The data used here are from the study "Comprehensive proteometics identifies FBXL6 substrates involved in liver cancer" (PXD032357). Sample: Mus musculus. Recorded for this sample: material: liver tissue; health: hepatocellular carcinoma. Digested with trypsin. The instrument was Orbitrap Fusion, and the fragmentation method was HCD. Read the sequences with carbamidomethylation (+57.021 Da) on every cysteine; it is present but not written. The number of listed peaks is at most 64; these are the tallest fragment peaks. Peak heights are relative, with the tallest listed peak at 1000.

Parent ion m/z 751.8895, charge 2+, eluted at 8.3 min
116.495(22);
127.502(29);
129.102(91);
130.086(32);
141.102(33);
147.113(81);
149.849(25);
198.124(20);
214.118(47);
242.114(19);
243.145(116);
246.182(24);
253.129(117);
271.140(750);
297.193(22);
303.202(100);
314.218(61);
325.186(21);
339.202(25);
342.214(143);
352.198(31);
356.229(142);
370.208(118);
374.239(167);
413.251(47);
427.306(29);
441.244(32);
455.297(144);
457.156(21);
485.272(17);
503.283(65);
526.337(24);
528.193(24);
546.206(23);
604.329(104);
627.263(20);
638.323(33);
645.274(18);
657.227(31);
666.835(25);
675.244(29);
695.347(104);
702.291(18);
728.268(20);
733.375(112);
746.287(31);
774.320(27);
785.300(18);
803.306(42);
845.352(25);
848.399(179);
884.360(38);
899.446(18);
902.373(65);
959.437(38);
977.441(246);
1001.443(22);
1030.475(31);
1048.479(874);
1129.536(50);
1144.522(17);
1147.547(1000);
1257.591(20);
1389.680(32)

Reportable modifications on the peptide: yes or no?
Yes. To report: a diglycine remnant of ubiquitin on K2.

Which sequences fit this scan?
IK(+114.04)VAEDETEAGVK
Reliability: high
Also possible: nothing close

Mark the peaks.
129.102 -> y1-H2O; 130.086 -> y1-NH3; 147.113 -> y1; 246.182 -> y2; 303.202 -> y3; 314.218 -> internal K(+114.04)V-CO; 339.202 -> b2-NH3; 342.214 -> internal K(+114.04)V; 356.229 -> b2; 374.239 -> y4; 413.251 -> internal K(+114.04)VA; 427.306 -> a3; 455.297 -> b3; 485.272 -> y5-H2O; 503.283 -> y5; 526.337 -> b4; 604.329 -> y6; 695.347 -> y12²⁺; 733.375 -> y7; 848.399 -> y8; 899.446 -> b7; 959.437 -> y9-H2O; 977.441 -> y9; 1030.475 -> y10-H2O; 1048.479 -> y10; 1129.536 -> b9; 1147.547 -> y11; 1257.591 -> b11; 1389.680 -> y12

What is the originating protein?
Amino acid transporter heavy chain SLC3A2 (Slc3a2, P10852), residues 41 to 53.

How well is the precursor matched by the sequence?
The theoretical m/z is 751.8885, which gives an error of +1.4 ppm.

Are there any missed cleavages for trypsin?
Zero missed sites.

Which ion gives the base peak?
That's y11 at m/z 1147.547, in other words the last 11 residues (VAEDETEAGVK), charge 1+.